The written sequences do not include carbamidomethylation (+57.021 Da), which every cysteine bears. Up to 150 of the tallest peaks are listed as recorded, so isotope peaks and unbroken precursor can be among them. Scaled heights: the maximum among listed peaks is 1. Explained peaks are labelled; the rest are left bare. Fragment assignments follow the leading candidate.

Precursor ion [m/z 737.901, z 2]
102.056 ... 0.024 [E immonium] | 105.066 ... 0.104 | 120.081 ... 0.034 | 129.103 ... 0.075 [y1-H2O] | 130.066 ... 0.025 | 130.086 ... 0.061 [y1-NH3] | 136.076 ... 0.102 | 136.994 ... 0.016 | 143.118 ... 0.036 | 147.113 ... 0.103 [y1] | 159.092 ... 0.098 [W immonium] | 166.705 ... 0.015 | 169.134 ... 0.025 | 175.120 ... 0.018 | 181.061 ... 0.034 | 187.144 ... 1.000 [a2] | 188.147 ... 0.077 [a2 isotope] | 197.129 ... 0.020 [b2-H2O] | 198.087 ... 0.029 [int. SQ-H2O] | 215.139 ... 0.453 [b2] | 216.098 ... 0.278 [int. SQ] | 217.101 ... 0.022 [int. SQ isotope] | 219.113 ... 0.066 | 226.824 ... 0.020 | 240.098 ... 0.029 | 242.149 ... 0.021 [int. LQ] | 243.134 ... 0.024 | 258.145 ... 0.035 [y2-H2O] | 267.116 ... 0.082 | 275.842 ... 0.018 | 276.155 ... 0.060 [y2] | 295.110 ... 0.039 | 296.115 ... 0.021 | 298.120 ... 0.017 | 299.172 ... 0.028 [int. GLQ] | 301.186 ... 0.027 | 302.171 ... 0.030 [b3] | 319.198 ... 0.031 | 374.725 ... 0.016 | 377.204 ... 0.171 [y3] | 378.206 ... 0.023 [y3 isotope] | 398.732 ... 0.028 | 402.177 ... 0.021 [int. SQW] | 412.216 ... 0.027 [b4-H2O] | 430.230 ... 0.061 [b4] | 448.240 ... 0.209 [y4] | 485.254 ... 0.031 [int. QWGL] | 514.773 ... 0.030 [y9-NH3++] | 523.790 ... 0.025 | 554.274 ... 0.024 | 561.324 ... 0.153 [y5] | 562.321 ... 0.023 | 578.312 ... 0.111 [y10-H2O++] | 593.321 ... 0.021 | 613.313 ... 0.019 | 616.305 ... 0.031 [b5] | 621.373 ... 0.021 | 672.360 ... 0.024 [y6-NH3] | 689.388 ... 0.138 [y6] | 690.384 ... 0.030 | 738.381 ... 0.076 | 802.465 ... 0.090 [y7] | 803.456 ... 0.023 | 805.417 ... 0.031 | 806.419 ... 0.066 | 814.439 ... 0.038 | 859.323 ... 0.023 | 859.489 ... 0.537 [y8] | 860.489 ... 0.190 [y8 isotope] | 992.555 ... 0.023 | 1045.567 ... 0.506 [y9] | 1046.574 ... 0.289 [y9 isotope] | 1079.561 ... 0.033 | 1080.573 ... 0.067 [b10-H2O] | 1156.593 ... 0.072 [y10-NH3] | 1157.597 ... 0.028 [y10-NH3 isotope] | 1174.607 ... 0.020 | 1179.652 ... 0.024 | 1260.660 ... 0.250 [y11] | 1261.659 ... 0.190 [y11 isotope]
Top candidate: TLSQWGLQIATEK, probability 0.99
Mods: none; Matched intensity: 81%; Bonds covered: 11 of 12; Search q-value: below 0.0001; Order not shown by the fragments: T1-L2

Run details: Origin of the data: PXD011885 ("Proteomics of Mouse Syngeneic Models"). organism=Mus musculus. The proteins had been digested by trypsin. Recorded with HCD fragmentation (instrument: Q Exactive).